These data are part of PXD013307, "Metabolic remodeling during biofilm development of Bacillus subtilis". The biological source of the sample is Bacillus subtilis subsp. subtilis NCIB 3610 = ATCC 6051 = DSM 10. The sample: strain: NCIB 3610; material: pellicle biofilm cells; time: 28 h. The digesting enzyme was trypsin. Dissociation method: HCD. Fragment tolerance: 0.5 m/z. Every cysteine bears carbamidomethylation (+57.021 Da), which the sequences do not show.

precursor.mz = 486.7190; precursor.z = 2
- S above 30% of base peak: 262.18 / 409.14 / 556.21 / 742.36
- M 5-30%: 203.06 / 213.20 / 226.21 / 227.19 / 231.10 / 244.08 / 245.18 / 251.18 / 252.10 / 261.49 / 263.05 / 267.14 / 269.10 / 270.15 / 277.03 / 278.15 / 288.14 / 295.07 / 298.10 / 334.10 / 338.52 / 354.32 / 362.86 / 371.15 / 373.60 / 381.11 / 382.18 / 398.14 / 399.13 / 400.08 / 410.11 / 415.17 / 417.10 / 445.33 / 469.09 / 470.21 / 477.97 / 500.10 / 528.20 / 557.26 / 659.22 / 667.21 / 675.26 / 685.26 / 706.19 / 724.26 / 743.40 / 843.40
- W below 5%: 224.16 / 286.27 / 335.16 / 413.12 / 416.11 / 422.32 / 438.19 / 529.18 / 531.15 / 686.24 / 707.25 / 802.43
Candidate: ETGEFFDK [99%]
Modifications: none | Precursor mass error: -0.2 ppm | Intensity explained: 57% | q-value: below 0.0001 | Organism: Bacillus subtilis | Measured neutral mass: 971.423 Da | Order not shown by the fragments: D7-K8
Fragment ions:
y_2 +DK 262.18
y_3 +F 409.14
y_4 +F 556.21
y_5 +E 685.26
y_6 +G 742.36
y_7 +T 843.40
y_7++ 422.32
b_2 +ET 231.10
b_3 +G 288.14
b_4 +E 417.10
b_2-H2O 213.20
b_4-H2O 399.13
a_2 203.06
b_4-H2O isotope 400.08
y_3 isotope 410.11
y_4 isotope 557.26
y_5 isotope 686.24
y_6 isotope 743.40